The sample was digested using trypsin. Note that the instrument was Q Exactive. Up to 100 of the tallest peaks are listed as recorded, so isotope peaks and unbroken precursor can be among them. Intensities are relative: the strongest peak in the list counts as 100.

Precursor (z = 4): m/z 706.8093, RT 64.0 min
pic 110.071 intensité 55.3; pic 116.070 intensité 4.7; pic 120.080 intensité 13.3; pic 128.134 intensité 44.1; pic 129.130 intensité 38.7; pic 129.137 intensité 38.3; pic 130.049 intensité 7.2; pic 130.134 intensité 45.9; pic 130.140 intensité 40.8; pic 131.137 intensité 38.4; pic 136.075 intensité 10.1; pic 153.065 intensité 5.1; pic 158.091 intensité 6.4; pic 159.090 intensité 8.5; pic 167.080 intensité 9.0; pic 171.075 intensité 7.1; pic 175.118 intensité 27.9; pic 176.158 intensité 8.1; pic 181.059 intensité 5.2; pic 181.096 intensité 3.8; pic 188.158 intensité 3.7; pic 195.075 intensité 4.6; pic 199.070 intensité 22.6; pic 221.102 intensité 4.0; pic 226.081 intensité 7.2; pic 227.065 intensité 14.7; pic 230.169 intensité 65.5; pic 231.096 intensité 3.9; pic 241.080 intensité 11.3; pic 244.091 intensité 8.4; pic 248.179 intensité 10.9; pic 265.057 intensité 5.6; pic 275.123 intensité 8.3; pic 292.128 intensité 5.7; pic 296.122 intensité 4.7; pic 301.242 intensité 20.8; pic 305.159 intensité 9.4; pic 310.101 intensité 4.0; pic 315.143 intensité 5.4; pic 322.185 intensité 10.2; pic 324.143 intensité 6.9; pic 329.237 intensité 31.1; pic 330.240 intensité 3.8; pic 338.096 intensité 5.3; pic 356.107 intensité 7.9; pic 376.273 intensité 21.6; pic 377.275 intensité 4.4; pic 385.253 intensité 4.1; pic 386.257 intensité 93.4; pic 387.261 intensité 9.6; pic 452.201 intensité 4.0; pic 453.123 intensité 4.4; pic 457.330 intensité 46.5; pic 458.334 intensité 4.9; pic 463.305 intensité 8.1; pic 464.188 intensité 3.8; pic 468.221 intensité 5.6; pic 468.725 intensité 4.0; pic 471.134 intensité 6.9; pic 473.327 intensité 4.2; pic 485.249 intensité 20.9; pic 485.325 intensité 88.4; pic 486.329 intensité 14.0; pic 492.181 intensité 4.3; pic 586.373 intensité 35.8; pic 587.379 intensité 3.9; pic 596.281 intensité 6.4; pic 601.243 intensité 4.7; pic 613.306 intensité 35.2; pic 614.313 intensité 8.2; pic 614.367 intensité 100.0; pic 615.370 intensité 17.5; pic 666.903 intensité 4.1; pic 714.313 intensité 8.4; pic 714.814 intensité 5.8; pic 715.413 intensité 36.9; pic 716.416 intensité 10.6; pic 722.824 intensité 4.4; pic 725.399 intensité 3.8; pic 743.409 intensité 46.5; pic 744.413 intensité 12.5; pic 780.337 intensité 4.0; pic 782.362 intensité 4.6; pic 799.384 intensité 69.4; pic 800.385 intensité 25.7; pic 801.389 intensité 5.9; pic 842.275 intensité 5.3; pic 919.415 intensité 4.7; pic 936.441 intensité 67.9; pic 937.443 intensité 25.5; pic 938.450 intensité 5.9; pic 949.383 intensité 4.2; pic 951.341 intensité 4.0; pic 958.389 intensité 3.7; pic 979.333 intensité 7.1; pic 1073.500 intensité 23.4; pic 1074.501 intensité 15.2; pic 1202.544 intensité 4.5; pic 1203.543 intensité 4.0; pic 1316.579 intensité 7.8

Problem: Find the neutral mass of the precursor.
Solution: 2823.208 Da, where the mass equals 4 times (m/z − 1.00728).

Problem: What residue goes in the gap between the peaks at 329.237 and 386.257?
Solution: Subtraction gives 57.020, which matches the residue mass of glycine (G) (57.021).

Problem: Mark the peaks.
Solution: immonium H = 110.07, immonium F = 120.08, reporter ion = 128.13, reporter ion = 129.13, reporter ion = 129.14, reporter ion = 130.13, reporter ion = 130.14, reporter ion = 131.14, immonium Y = 136.08, y1-NH3 = 158.09, immonium W = 159.09, y1 = 175.12, whole tag = 230.17, int. DQ = 244.09, int. PS[+79.9663] = 265.06, int. HH = 275.12, int. QY = 292.13, a1 = 301.24, y2-NH3 = 305.16, int. WQ = 315.14, y2 = 322.19, int. HW = 324.14, b1 = 329.24, b1 isotope = 330.24, b2 = 386.26, b2 isotope = 387.26, int. HWQ = 452.20, a3 = 457.33, a3 isotope = 458.33, y3-NH3 = 468.22, y3 = 485.25, b3 = 485.33, b3 isotope = 486.33, a4 = 586.37, a4 isotope = 587.38, y4-NH3 = 596.28, y4 = 613.31, y4 isotope = 614.31, b4 = 614.37, b4 isotope = 615.37, y10-NH3++ = 714.31, y10-NH3++ isotope = 714.81, a5 = 715.41, a5 isotope = 716.42, y10++ = 722.82, b5-H2O = 725.40, b5 = 743.41, b5 isotope = 744.41, y11++ = 780.34, y5-NH3 = 782.36, y5 = 799.38, y5 isotope = 800.39, y5 2nd isotope = 801.39, y6-NH3 = 919.42, y6 = 936.44, y6 isotope = 937.44, y6 2nd isotope = 938.45, y7 = 1073.50, y7 isotope = 1074.50, y8 = 1202.54, y8 isotope = 1203.54, y9 = 1316.58

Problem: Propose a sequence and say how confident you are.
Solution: [+229.1629]-VGVEEPS[+79.9663]EEDQNEHHWQYFR [confident, 99%]

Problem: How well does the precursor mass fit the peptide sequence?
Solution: m/z (calc) = 706.8105; error = -1.7 ppm.

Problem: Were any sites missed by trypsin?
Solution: It has none.

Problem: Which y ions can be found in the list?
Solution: y1, y2, y3, y4, y5, y6, y7, y8, y9, y10 and y11.

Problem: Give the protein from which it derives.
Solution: Sodium/hydrogen exchanger 7 (SLC9A7, Q96T83), residues 539 to 558.